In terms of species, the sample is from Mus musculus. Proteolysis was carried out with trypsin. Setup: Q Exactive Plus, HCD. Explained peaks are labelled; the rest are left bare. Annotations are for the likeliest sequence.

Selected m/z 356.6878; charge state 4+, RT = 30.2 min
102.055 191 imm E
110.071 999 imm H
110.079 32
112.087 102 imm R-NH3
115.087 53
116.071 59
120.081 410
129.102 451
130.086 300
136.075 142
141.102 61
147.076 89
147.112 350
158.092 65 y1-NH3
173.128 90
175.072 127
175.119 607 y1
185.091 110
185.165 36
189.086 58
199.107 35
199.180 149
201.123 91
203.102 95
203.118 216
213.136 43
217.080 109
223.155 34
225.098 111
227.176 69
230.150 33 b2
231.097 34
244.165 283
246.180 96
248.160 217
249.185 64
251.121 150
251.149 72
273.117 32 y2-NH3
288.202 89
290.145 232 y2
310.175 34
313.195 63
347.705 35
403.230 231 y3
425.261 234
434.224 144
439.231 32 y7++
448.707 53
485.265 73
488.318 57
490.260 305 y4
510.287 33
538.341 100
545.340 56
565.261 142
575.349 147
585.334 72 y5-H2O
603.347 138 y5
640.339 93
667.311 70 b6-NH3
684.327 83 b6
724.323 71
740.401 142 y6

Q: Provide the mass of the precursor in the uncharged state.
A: It comes to 1422.722 Da, via (m/z − 1.00728) × 4.

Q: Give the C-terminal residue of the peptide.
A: Arginine (R).

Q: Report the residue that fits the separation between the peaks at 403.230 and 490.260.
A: The spacing comes out at 87.030. That corresponds to serine (S), residue mass 87.032.

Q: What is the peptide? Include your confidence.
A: KTETSHHLSLDR (high)